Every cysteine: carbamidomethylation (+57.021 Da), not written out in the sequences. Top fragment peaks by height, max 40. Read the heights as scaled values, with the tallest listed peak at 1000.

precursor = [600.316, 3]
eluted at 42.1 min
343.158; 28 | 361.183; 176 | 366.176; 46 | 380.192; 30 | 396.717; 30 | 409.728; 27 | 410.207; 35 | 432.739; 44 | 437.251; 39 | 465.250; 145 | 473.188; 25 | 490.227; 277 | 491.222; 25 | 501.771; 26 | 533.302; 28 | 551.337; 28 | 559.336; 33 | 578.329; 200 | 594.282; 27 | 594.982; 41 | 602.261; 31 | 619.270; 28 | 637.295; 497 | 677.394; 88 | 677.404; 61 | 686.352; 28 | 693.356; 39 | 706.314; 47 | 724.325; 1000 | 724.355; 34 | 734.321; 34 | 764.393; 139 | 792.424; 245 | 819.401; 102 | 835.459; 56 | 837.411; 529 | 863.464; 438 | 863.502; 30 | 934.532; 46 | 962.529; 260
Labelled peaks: y(3) (361.183) | y(4) (490.227) | y(5) (637.295) | y(6) (724.325) | y(7) (837.411) | b(4) (465.250) | b(5) (578.329) | b(6) (677.394) | b(7) (792.424) | b(7)(2+) (396.717) | b(8) (863.464) | b(9) (962.529) | y(6)-18 (706.314) | y(7)-18 (819.401) | y(7)-18(2+) (410.207) | a(4) (437.251) | a(9) (934.532) | int. VEH (366.176) | int. EHL (380.192)
ID: VVEHLVDAVLSFEGER
How sure: secure
Chemical formula: C80H127N21O26
Calculated mass: 1797.9261 Da
Backbone bonds with an ion: 10 of 15
From protein: DNA repair protein RadA (radA, A0A0H3C7A4)
Protein positions: 227-242
Taxon: Caulobacter vibrioides
Neutral mass: 1797.926 Da
Order not shown by the fragments: V1-H4, G14-R16

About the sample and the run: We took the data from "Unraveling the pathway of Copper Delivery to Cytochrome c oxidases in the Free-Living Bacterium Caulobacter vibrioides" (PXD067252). The specimen is from Caulobacter vibrioides NA1000. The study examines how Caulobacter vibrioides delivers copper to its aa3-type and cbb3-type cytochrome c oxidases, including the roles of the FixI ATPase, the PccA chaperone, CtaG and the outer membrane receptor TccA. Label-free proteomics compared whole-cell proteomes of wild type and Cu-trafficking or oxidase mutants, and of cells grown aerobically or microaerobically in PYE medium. Experimental condition: strain: NA1000; material: whole cells. The sample was digested using trypsin. What were the spectra measured on? timsTOF Pro.